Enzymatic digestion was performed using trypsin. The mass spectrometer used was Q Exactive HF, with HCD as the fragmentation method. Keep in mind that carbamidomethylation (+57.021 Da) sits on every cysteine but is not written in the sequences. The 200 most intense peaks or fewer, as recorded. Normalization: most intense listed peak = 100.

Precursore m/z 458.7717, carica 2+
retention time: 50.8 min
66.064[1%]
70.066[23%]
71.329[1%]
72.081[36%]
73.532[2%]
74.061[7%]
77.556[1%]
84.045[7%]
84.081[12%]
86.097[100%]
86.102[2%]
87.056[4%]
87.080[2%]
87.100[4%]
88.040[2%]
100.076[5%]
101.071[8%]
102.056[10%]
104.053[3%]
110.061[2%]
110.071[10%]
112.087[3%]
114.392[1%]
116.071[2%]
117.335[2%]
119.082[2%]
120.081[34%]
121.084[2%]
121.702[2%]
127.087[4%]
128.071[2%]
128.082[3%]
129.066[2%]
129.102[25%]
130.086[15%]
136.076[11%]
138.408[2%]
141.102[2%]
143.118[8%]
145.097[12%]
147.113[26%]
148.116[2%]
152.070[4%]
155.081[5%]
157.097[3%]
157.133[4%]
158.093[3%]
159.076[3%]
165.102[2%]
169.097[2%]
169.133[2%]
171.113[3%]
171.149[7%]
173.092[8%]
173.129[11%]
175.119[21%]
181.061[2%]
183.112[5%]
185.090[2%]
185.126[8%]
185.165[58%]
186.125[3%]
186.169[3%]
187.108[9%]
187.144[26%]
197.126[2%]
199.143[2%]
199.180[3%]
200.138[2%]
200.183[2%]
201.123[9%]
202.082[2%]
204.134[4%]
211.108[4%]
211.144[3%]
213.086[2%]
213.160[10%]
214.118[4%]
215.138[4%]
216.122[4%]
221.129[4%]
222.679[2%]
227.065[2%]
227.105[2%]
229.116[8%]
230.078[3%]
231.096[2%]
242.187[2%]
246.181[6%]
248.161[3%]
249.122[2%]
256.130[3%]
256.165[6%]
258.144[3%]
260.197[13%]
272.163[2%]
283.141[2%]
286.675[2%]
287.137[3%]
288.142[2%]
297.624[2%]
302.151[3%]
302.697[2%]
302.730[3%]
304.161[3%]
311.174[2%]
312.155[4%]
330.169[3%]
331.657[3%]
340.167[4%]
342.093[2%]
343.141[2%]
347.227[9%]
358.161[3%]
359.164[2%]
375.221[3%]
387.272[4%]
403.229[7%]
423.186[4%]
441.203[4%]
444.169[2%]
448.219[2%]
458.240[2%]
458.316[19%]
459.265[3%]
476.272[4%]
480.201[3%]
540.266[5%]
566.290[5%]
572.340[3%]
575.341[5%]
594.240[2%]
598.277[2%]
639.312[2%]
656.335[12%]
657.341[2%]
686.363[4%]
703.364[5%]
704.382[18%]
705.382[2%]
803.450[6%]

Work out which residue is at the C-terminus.
That is lysine (K).

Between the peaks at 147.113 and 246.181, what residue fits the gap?
A difference of 99.068 is observed; it matches valine (V), residue mass 99.068.

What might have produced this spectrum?
LVEVETVK - 99%

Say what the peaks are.
147.113,y1
246.181,y2
347.227,y3
476.272,y4
575.341,y5
704.382,y6
803.450,y7
213.160,b2
129.102,y1-H2O
130.086,y1-NH3
185.165,a2
312.155,internal VET-H2O
330.169,internal VET
358.161,internal EVE
72.081,imm V
74.061,imm T
84.045,imm E-H2O
84.081,imm K-NH3
86.097,imm L/I
102.056,imm E
148.116,y1+i
186.169,a2+i
705.382,y6+i

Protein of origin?
Nematode cuticle collagen N-terminal domain-containing protein (col-73, P91250, Caenorhabditis elegans), residues 9 to 16 (shared; other genes: 1).

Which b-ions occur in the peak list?
b2.

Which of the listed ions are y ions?
y1, y2, y3, y4, y5, y6 and y7.